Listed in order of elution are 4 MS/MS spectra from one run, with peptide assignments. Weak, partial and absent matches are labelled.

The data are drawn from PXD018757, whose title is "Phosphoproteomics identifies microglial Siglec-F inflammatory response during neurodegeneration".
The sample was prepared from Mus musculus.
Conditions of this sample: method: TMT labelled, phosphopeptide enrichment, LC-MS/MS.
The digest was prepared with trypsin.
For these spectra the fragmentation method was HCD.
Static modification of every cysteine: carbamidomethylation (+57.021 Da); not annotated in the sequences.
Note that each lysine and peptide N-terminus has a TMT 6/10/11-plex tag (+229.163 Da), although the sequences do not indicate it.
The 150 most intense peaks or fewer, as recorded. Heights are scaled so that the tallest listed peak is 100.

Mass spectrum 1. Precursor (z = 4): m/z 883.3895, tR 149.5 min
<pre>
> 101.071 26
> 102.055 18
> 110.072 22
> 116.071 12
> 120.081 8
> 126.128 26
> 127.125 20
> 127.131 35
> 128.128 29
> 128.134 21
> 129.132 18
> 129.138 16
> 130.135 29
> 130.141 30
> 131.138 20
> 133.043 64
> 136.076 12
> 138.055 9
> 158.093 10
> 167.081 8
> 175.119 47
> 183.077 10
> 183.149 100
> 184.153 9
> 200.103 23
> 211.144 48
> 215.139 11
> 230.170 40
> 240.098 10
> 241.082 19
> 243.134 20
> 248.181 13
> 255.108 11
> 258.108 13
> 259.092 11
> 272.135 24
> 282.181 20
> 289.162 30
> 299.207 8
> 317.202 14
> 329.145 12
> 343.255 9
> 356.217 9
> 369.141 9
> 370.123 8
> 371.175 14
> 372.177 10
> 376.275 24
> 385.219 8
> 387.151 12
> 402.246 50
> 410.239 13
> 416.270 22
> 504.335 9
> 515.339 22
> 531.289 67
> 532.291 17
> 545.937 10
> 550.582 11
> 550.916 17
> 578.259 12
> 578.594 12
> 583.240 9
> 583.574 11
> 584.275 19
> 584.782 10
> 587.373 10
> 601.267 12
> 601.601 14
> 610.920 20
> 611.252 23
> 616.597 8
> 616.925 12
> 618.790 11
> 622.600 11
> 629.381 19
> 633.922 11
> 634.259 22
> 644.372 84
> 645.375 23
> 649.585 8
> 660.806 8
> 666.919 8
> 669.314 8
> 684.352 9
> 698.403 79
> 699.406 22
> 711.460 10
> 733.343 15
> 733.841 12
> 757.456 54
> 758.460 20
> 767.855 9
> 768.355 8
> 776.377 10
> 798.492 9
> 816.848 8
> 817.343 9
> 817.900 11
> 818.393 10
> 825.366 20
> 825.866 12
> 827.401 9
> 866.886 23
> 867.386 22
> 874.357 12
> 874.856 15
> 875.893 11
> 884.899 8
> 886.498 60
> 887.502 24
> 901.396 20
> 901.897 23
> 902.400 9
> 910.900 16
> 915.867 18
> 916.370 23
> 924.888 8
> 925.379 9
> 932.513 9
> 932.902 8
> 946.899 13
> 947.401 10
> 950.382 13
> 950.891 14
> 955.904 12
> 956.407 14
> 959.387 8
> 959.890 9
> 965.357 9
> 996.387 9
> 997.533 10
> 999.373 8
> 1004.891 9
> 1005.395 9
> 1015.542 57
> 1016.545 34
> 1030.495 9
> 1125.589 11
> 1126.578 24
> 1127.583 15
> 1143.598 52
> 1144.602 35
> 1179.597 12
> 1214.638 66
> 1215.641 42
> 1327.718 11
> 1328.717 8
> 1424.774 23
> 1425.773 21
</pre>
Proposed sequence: SVVNS[+79.9663]PHHS[+79.9663]TQS[+79.9663]DTCPLAQEEILEINR - 80%; else SVVNS[+79.9663]PHHS[+79.9663]T[+79.9663]QSDTCPLAQEEILEINR - 5%; else SVVNS[+79.9663]PHHST[+79.9663]QS[+79.9663]DTCPLAQEEILEINR - 5%; else SVVNS[+79.9663]PHHS[+79.9663]TQSDT[+79.9663]CPLAQEEILEINR - 5%
Same sequence; the site is what is uncertain.
Fragment assignments for the first candidate: 175.119: y1+ | 289.162: y2+ | 402.246: y3+ | 531.289: y4+ | 644.372: y5+ | 757.456: y6+ | 886.498: y7+ | 1015.542: y8+ | 1143.598: y9+ | 1214.638: y10+ | 1327.718: y11+ | 1424.774: y12+ | 317.202: b1+ | 416.270: b2+ | 515.339: b3+ | 629.381: b4+ | 1030.495: b7+ | 584.275: b8++ | 649.585: b14+++ | 158.093: y1-NH3+ | 272.135: y2-NH3+ | 385.219: y3-NH3+ | 997.533: y8-H2O+ | 1125.589: y9-H2O+ | 1126.578: y9-NH3+ | 698.403: b5-H3PO4+ | 932.513: b7-H3PO4+ | 618.790: b9-H3PO4++ | 669.314: b10-H3PO4++ | 733.343: b11-H3PO4++ | 816.848: b12-H3PO4++ | 874.357: b13-H3PO4++ | 924.888: b14-H3PO4++ | 965.357: b14-NH3++ | 1004.891: b15-H3PO4++ | 183.149: PL-CO internal | 200.103: AQ internal | 211.144: PL internal | 215.139: EI-CO internal | 240.098: QE-H2O internal | 241.082: EE-H2O internal | 243.134: EI internal | 258.108: QE internal | 259.092: EE internal | 282.181: PLA internal | 329.145: AQE internal | 356.217: EIL internal | 369.141: QEE-H2O internal | 371.175: CPL internal | 372.177: PHH internal | 387.151: QEE internal | 410.239: PLAQ internal | 101.071: imm(Q) | 102.055: imm(E) | 110.072: imm(H) | 133.043: imm(C(cam)) | 230.170: tag ion | 126.128: tag reporter | 127.125: tag reporter | 127.131: tag reporter | 128.128: tag reporter | 128.134: tag reporter | 129.132: tag reporter | 129.138: tag reporter | 130.135: tag reporter | 130.141: tag reporter | 131.138: tag reporter | 184.153: PL-CO internal isotope | 532.291: y4+ isotope | 584.782: b8++ isotope | 645.375: y5+ isotope | 699.406: b5-H3PO4+ isotope | 733.841: b11-H3PO4++ isotope | 758.460: y6+ isotope | 817.343: b12-H3PO4++ isotope | 874.856: b13-H3PO4++ isotope | 887.502: y7+ isotope | 1005.395: b15-H3PO4++ isotope | 1016.545: y8+ isotope | 1127.583: y9-NH3+ isotope | 1144.602: y9+ isotope | 1215.641: y10+ isotope | 1328.717: y11+ isotope | 1425.773: y12+ isotope

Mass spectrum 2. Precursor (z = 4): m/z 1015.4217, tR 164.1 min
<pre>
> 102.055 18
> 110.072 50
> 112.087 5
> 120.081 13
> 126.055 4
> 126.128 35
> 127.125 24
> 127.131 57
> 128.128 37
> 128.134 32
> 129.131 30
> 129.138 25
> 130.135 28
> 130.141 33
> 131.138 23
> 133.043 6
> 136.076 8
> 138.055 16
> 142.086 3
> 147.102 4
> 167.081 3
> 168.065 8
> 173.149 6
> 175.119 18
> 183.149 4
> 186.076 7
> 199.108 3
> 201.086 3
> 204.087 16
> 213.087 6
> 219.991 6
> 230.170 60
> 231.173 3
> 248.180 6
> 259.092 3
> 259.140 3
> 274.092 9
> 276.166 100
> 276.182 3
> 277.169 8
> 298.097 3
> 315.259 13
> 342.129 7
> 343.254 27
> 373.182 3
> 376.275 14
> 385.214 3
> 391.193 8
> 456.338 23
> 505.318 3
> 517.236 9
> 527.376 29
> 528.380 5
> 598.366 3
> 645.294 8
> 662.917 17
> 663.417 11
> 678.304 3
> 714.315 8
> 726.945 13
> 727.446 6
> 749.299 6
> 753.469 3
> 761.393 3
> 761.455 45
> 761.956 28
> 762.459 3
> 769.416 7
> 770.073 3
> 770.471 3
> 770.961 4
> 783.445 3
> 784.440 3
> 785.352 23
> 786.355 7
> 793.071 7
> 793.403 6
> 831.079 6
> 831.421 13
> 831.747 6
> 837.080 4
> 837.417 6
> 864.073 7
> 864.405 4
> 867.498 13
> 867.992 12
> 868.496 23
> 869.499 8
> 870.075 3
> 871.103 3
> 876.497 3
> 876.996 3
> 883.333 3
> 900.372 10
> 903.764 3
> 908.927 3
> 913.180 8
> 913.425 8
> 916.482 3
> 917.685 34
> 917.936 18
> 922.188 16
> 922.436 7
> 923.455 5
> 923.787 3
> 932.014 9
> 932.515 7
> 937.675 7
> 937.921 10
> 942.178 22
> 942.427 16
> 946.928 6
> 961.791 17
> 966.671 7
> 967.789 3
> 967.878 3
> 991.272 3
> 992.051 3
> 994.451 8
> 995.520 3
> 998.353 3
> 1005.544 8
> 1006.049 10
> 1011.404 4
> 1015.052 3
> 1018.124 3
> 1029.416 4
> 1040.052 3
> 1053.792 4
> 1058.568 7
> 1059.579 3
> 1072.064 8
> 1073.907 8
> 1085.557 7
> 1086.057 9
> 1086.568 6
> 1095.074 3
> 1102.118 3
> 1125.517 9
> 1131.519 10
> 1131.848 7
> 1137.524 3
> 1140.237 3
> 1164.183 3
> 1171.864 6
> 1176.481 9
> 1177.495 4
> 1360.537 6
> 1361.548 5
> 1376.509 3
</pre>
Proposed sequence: LLAPEDVKQS[+79.9663]PDEFCHS[+79.9663]DFEDAS[+79.9663]QGS[+79.9663]DTR - 98%
Order not fixed by the main ion series: P4-E5, V7-K8, S10-D12, E13-S26
Fragment assignments: 175.119: y1+ | 276.166: y2+ | 391.193: y3+ | 343.254: b1+ | 456.338: b2+ | 527.376: b3+ | 753.469: b5+ | 868.496: b6+ | 662.917: b8++ | 726.945: b9++ | 916.482: b12++ | 259.140: y2-NH3+ | 373.182: y3-H2O+ | 517.236: y5-H3PO4+ | 645.294: y6-H3PO4+ | 883.333: y8-H3PO4+ | 998.353: y9-H3PO4+ | 761.455: b10-H3PO4++ | 867.498: b12-H3PO4++ | 932.014: b13-H3PO4++ | 1005.544: b14-H3PO4++ | 1085.557: b15-H3PO4++ | 315.259: a1+ | 213.087: PD internal | 298.097: CH internal | 342.129: PED internal | 102.055: imm(E) | 110.072: imm(H) | 112.087: imm(R-NH3) | 120.081: imm(F) | 133.043: imm(C(cam)) | 230.170: tag ion | 126.128: tag reporter | 127.125: tag reporter | 127.131: tag reporter | 128.128: tag reporter | 128.134: tag reporter | 129.131: tag reporter | 129.138: tag reporter | 130.135: tag reporter | 130.141: tag reporter | 131.138: tag reporter | 231.173: tag ion isotope | 277.169: y2+ isotope | 528.380: b3+ isotope | 663.417: b8++ isotope | 727.446: b9++ isotope | 761.956: b10-H3PO4++ isotope | 762.459: b10-H3PO4++ 2nd isotope | 869.499: b6+ isotope | 932.515: b13-H3PO4++ isotope | 1006.049: b14-H3PO4++ isotope | 1086.057: b15-H3PO4++ isotope | 1086.568: b15-H3PO4++ 2nd isotope

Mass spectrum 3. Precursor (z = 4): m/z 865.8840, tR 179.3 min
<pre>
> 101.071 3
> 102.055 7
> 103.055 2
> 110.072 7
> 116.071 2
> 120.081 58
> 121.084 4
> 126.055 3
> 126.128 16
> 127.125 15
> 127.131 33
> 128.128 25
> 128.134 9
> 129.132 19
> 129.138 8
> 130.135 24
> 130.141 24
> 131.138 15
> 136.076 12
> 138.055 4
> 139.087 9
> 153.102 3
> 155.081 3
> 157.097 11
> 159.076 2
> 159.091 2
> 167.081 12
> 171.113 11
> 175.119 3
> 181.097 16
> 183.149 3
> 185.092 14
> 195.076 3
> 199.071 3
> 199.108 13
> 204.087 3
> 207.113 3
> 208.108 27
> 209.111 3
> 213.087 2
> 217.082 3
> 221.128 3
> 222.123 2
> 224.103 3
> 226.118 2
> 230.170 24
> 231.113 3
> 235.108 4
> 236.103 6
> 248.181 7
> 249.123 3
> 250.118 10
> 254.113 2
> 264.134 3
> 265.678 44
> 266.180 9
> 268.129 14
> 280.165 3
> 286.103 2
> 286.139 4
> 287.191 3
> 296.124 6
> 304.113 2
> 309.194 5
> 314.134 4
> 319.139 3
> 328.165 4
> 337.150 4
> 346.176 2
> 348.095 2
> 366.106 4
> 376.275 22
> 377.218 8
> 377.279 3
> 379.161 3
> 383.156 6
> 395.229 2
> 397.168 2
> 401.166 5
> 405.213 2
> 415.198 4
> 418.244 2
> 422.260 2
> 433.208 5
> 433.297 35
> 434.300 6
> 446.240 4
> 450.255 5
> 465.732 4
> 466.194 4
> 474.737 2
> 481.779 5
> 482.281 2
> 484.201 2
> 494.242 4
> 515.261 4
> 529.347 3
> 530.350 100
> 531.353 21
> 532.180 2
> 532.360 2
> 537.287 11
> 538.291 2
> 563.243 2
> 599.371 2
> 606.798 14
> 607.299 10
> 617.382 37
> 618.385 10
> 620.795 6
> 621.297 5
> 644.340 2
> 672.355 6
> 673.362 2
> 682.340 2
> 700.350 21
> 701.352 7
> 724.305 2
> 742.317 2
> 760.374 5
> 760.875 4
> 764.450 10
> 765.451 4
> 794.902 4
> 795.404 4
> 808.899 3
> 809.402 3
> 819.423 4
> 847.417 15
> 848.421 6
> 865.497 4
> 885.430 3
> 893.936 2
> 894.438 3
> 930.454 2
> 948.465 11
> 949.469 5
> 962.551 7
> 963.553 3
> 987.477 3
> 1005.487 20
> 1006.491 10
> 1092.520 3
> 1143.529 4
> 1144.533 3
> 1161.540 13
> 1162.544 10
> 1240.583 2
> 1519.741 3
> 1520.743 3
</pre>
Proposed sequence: GYSYFTGSS[+79.9663]PPLS[+79.9663]PSTPSES[+79.9663]PTFSPGK - 35%; else GYSYFTGSS[+79.9663]PPLS[+79.9663]PST[+79.9663]PSESPTFSPGK - 30%; else GYSYFTGSS[+79.9663]PPLS[+79.9663]PS[+79.9663]TPSESPTFSPGK - 10%; else GYSYFTGSS[+79.9663]PPLSPS[+79.9663]TPSES[+79.9663]PTFSPGK - 5%
Same sequence; the site is what is uncertain.
Fragment assignments for the first candidate: 376.275: y1+ | 433.297: y2+ | 530.350: y3+ | 265.678: y3++ | 617.382: y4+ | 309.194: y4++ | 764.450: y5+ | 962.551: y7+ | 481.779: y7++ | 287.191: b1+ | 450.255: b2+ | 537.287: b3+ | 700.350: b4+ | 847.417: b5+ | 948.465: b6+ | 1005.487: b7+ | 1092.520: b8+ | 599.371: y4-H2O+ | 1240.583: y9-H2O+ | 620.795: y9-H2O++ | 682.340: b4-H2O+ | 930.454: b6-H2O+ | 987.477: b7-H2O+ | 1161.540: b9-H3PO4+ | 422.260: a2+ | 672.355: a4+ | 819.423: a5+ | 155.081: PG internal | 157.097: PS-CO internal | 159.076: TG internal | 167.081: PS-H2O internal | 171.113: TP-CO internal | 181.097: TP-H2O internal | 185.092: PS internal | 199.071: SE-H2O internal | 199.108: TP internal | 207.113: FS-CO internal | 217.082: SE internal | 221.128: FT-CO internal | 231.113: FT-H2O internal | 235.108: FS internal | 249.123: FT internal | 268.129: PST-H2O internal | 286.139: PST internal | 296.124: PSE-H2O internal | 314.134: PSE internal | 328.165: PTF-H2O internal | 346.176: PTF internal | 348.095: S[+79.9663]PT-H2O internal | 366.106: S[+79.9663]PT internal | 433.208: PTFS internal | 102.055: imm(E) | 120.081: imm(F) | 136.076: imm(Y) | 230.170: tag ion | 126.128: tag reporter | 127.125: tag reporter | 127.131: tag reporter | 128.128: tag reporter | 128.134: tag reporter | 129.132: tag reporter | 129.138: tag reporter | 130.135: tag reporter | 130.141: tag reporter | 131.138: tag reporter | 121.084: imm(F) isotope | 266.180: y3++ isotope | 377.279: y1+ isotope | 434.300: y2+ isotope | 482.281: y7++ isotope | 531.353: y3+ isotope | 532.360: y3+ 2nd isotope | 538.291: b3+ isotope | 618.385: y4+ isotope | 621.297: y9-H2O++ isotope | 673.362: a4+ isotope | 701.352: b4+ isotope | 765.451: y5+ isotope | 848.421: b5+ isotope | 949.469: b6+ isotope | 963.553: y7+ isotope | 1006.491: b7+ isotope | 1162.544: b9-H3PO4+ isotope

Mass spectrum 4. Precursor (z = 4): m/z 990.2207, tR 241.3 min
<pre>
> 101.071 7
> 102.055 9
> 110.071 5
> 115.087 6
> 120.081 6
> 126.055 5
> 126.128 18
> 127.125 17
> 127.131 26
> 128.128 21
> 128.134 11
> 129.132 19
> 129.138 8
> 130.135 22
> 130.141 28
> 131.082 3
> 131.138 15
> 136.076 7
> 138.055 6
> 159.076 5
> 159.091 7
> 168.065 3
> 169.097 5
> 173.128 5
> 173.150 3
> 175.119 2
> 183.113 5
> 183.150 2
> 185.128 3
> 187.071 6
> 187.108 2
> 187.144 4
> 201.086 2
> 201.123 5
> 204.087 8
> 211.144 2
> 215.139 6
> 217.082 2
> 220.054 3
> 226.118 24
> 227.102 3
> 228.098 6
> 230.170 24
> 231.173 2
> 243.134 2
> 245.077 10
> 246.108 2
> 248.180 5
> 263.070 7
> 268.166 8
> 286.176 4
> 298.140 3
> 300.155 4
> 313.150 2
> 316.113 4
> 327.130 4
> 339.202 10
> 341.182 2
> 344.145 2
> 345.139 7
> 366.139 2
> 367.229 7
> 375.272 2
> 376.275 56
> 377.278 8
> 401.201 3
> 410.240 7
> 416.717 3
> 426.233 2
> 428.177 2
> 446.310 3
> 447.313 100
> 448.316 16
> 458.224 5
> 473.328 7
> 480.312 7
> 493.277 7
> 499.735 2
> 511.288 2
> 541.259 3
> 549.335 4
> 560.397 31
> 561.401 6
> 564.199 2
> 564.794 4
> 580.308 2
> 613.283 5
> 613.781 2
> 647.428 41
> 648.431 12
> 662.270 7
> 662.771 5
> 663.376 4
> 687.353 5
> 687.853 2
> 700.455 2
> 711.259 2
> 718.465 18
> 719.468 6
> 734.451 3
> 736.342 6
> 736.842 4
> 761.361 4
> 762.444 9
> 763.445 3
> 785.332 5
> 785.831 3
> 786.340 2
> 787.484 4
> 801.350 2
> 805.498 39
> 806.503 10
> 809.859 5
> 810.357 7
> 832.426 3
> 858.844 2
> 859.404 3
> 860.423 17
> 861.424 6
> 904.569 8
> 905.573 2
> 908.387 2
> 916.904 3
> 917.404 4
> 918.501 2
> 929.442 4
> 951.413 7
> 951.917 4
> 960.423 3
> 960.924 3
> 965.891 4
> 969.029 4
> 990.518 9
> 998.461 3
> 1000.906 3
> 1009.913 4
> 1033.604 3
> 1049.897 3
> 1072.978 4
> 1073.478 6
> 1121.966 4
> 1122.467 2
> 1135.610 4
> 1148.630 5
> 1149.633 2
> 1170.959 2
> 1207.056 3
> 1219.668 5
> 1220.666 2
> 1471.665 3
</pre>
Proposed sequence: HLS[+79.9663]NVS[+79.9663]S[+79.9663]TGSIDM[+15.9949]VDSPQLATLADEVSASLAK - 25%; else HLS[+79.9663]NVS[+79.9663]STGS[+79.9663]IDM[+15.9949]VDSPQLATLADEVSASLAK - 25%; else HLS[+79.9663]NVSS[+79.9663]TGS[+79.9663]IDM[+15.9949]VDSPQLATLADEVSASLAK - 15%; else HLS[+79.9663]NVS[+79.9663]ST[+79.9663]GSIDM[+15.9949]VDSPQLATLADEVSASLAK - 15%
Same sequence; the site is what is uncertain.
Fragment assignments for the first candidate: 376.275: y1+ | 447.313: y2+ | 560.397: y3+ | 647.428: y4+ | 718.465: y5+ | 805.498: y6+ | 904.569: y7+ | 1033.604: y8+ | 1148.630: y9+ | 1219.668: y10+ | 367.229: b1+ | 480.312: b2+ | 761.361: b4+ | 860.423: b5+ | 1170.959: b18++ | 700.455: y5-H2O+ | 787.484: y6-H2O+ | 549.335: b3-H3PO4+ | 663.376: b4-H3PO4+ | 762.444: b5-H3PO4+ | 929.442: b6-H3PO4+ | 711.259: b10-H2O++ | 785.332: b12-H3PO4++ | 858.844: b13-H3PO4++ | 908.387: b14-H3PO4++ | 965.891: b15-H3PO4++ | 1121.966: b18-H3PO4++ | 832.426: a5+ | 131.082: TG-CO internal | 159.076: TG internal | 169.097: VS-H2O internal | 173.128: SI-CO internal | 183.113: SI-H2O internal | 185.128: LA internal | 187.071: AD internal | 187.108: VS internal | 187.144: TL-CO internal | 201.123: SI internal | 215.139: TL internal | 217.082: DE-CO internal | 226.118: PQ internal | 228.098: TGS-H2O internal | 245.077: DE internal | 246.108: TGS internal | 263.070: DM[+15.9949] internal | 268.166: LAT-H2O internal | 286.176: LAT internal | 300.155: LAD internal | 313.150: SPQ internal | 316.113: ADE internal | 339.202: PQL internal | 344.145: DEV internal | 401.201: TLAD internal | 410.240: PQLA internal | 426.233: SPQL internal | 428.177: DSPQ internal | 511.288: PQLAT internal | 101.071: imm(Q) | 102.055: imm(E) | 110.071: imm(H) | 230.170: tag ion | 126.128: tag reporter | 127.125: tag reporter | 127.131: tag reporter | 128.128: tag reporter | 128.134: tag reporter | 129.132: tag reporter | 129.138: tag reporter | 130.135: tag reporter | 130.141: tag reporter | 131.138: tag reporter | 231.173: tag ion isotope | 377.278: y1+ isotope | 448.316: y2+ isotope | 561.401: y3+ isotope | 648.431: y4+ isotope | 719.468: y5+ isotope | 763.445: b5-H3PO4+ isotope | 785.831: b12-H3PO4++ isotope | 786.340: b12-H3PO4++ 2nd isotope | 806.503: y6+ isotope | 861.424: b5+ isotope | 905.573: y7+ isotope | 1122.467: b18-H3PO4++ isotope | 1149.633: y9+ isotope | 1220.666: y10+ isotope